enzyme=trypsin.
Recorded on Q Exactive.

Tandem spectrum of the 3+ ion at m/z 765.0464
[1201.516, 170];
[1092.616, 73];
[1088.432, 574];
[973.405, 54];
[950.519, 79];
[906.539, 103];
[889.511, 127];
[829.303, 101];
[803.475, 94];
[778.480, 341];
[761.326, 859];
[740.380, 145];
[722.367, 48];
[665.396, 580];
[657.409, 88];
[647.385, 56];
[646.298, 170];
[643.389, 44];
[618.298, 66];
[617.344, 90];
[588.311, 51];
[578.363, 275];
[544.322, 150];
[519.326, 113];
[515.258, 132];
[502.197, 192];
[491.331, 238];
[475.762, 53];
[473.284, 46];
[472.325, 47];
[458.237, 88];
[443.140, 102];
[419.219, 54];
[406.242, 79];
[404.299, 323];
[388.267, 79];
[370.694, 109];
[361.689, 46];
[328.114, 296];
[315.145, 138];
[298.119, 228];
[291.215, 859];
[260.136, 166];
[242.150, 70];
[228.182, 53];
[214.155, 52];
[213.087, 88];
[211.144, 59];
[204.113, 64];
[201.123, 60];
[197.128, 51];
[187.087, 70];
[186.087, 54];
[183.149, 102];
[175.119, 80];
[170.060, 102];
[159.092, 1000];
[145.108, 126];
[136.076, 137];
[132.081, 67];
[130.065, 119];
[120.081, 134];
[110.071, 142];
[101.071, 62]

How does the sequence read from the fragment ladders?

The precursor at m/z 765.0464 with charge 3+ has a neutral mass of 2292.117 Da.

The y series goes from the C-terminus, and its starting value is water plus a proton (19.018):
y1 291.215: +272.197 = K(+144.10)
y2 404.299: +113.084 = L/I
y3 491.331: +87.032 = S
y4 578.363: +87.032 = S
y5 665.396: +87.033 = S
y6 778.480: +113.084 = L/I
y7 906.539: +128.059 = Q
y8 1092.616: +186.077 = W
Last y ion to whole peptide (MH+): 1200.51 = a gap, not read here

Starting from a proton (1.007), the b series reads from the N-terminus:
b1 260.136: +259.129 = D with the terminal +144.10
b3 458.237: +198.101 = a gap that may be P + T (this step gives no order)
b4 515.258: +57.021 = G
b5 646.298: +131.040 = M
b6 761.326: +115.028 = D
b8 973.405: +212.079 = a gap that may be D + P (this step gives no order)
b9 1088.432: +115.027 = D
b10 1201.516: +113.084 = L/I

From these steps alone: (itraq4)-D<198.101>GMD<212.079>DLWQLSSSLK(itraq4). Mass does not tell L from I, so L stands for either.

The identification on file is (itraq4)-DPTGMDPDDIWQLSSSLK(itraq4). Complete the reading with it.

- PT: calculated 198.100, observed 198.101
- PD: calculated 212.080, observed 212.079
Total: 2292.119 Da calculated, 2292.117 Da from the precursor.

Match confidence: confident
Interpreted peaks:
- 159.09: imm W
- 291.22: y1
- 761.33: b6
- 665.40: y5
- 1088.43: b9
- 778.48: y6
- 404.30: y2
- 328.11: int. DPD
- 578.36: y4
- 491.33: y3
- 502.20: int. PTGMD
- 646.30: b5
- 1201.52: b10
- 260.14: b1
- 315.15: int. WQ
- 515.26: b4
- 889.51: y7-NH3
- 145.11: intact tag
- 906.54: y7
- 443.14: int. DPDD
- 213.09: int. DP
- 458.24: b3
- 1092.62: y8
- 242.15: int. QL
- 101.07: imm Q
- 201.12: int. LS
- 647.39: y5-H2O
- 973.41: b8
- 214.16: int. QL-CO